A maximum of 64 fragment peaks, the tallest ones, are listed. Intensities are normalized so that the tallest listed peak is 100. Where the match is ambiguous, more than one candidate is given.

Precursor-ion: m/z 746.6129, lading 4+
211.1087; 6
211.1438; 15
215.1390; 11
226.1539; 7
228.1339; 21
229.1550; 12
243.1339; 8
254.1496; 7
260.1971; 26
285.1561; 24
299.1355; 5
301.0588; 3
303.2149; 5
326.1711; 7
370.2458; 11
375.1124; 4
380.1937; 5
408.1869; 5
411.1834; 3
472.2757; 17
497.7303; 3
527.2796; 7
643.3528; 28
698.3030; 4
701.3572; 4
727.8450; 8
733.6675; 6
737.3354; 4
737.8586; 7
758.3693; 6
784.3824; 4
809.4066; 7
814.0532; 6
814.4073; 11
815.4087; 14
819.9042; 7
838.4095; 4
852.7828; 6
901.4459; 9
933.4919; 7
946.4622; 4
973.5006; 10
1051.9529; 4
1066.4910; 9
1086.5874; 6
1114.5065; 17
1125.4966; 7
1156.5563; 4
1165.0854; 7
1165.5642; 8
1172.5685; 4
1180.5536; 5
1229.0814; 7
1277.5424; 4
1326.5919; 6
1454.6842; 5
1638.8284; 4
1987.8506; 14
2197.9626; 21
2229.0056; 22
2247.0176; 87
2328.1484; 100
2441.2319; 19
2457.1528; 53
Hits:
1. VQGIEPIN[Deamidated]GSDAYAIKDGNTTHYYDIK (confidence 0.95)
Elemental formula: C132H199N33O46
Monoisotopic mass: 2982.4247 Da
Share of listed intensity explained: 47%
Bond coverage: 15 of 26
Protein's organism: Flavobacterium johnsoniae
Precursor neutral mass: 2982.422 Da
Order not shown by the fragments: V1-Q2, I4-E5, G9-A12, D17-T21, Y23-D25
Peak labels: 211.1087 (b2-NH3), 211.1438 (int(PI)), 215.1390 (int(IE-CO)), 228.1339 (b2), 243.1339 (int(IE)), 260.1971 (y2), 285.1561 (b3), 326.1711 (int(PIN[Deamidated])), 375.1124 (int(N[Deamidated]GSD)), 527.2796 (b5), 701.3572 (y5), 727.8450 (y12++), 784.3824 (y13++), 819.9042 (y14++), 838.4095 (y6), 901.4459 (y15++), 946.4622 (b26+++), 1066.4910 (y19++), 1180.5536 (y21++), 1229.0814 (y22++), 1326.5919 (y11), 1454.6842 (y12), 1638.8284 (y14), 2229.0056 (y20-H2O), 2247.0176 (y20), 2457.1528 (y22)

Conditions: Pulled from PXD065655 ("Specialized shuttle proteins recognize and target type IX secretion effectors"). The sample material stems from Flavobacterium johnsoniae. Sample details: strain: CJ1827 (streptomycin-resistant derivative of ATCC 17061); material: cell lysate; medium: Casitone Yeast Extract (CYE); extract: anti-GFP co-immunoprecipitation after DSSO cross-linking. Digestion: trypsin. Analysis was carried out on Q Exactive Plus. The software merged each recognised isotope cluster into one peak at charge 1.